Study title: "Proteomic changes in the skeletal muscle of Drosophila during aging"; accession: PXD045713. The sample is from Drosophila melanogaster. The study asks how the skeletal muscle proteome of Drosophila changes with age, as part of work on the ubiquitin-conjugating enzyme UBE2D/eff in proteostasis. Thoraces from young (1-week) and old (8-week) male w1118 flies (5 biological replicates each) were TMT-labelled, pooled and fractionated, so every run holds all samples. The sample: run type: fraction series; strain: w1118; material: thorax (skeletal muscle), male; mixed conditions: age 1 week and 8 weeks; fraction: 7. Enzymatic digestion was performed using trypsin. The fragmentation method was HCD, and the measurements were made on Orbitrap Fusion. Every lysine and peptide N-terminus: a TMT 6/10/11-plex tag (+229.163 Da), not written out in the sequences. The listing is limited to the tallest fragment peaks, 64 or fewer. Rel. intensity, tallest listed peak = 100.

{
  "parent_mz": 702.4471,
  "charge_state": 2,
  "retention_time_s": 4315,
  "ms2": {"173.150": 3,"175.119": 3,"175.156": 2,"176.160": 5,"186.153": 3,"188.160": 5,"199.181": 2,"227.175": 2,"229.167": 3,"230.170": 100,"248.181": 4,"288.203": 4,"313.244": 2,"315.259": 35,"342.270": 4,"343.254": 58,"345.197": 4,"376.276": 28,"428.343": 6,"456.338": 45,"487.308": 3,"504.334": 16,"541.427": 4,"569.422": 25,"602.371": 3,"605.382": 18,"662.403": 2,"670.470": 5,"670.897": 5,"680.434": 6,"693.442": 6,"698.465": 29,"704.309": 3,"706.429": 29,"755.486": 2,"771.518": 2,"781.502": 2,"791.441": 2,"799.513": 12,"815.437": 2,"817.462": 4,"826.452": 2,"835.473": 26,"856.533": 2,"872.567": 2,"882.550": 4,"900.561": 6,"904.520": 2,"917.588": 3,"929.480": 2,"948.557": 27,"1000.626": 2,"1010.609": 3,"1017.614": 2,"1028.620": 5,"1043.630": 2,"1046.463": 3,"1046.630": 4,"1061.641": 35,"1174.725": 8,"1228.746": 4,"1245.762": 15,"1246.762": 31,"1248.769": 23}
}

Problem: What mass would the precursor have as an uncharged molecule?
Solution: With 1.00728 as the proton mass, (m/z − 1.00728) × 2 = 1402.880 Da.

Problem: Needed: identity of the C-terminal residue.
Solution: K, that is, lysine.

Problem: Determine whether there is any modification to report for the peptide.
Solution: No, there is none to report.

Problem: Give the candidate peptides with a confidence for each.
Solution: ILLETTQK
Reliability: firm
Next best: none in contention

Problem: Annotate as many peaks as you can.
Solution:
tag ion	230.170
b1	343.254
b2	456.338
a1	315.259
y7	1061.641
y4	706.429
b4	698.465
y1	376.276
y6	948.557
y5	835.473
b3	569.422
y3	605.382
y2	504.334
b5	799.513
b6	900.561
precursor-H2O++	693.442
a2	428.343
a4	670.470
b7	1028.620
y5-H2O	817.462
b6-H2O	882.550
a3	541.427
y2-NH3	487.308
b7-H2O	1010.609
a5	771.518
b5-H2O	781.502
internal LL	227.175
y7-H2O	1043.630
internal LL-CO	199.181
a7	1000.626
a6	872.567